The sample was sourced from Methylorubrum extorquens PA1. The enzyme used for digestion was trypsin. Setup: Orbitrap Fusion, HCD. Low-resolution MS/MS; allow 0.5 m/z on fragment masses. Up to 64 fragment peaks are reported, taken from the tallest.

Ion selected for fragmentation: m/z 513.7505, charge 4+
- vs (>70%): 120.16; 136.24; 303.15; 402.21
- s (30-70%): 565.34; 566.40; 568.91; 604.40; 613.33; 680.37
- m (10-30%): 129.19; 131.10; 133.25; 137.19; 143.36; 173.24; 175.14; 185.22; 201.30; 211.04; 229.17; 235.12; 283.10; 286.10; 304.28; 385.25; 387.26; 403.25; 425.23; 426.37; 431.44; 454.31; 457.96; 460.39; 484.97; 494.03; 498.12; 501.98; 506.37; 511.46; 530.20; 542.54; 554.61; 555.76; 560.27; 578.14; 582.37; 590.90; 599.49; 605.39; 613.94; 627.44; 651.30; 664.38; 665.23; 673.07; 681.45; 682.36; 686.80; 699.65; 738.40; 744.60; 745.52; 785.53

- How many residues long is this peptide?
  18 residues in total.

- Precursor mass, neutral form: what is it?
  A neutral mass of 2050.973 Da follows from (m/z − 1.00728) × 4.

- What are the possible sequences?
  SLDHTKTNADAAFDYVQR
Match confidence: 0.99
Not ruled out: none in contention

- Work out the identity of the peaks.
  175.14 → y1
303.15 → y2
402.21 → y3
565.34 → y4
680.37 → y5
484.97 → b9^2+
613.33 → b12^2+
686.80 → b13^2+
744.60 → b14^2+
385.25 → y3-NH3
664.38 → b6-H2O
568.91 → b11-H2O^2+
604.40 → b12-H2O^2+
425.23 → a4
542.54 → b10^2+ or y9^2+
120.16 → imm(F)
136.24 → imm(Y)
403.25 → y3 isotope

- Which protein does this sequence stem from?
  Granule-associated 11 kDa protein (gap11, Q8GPM0), residues 59 to 76 (shared; other genes: 1).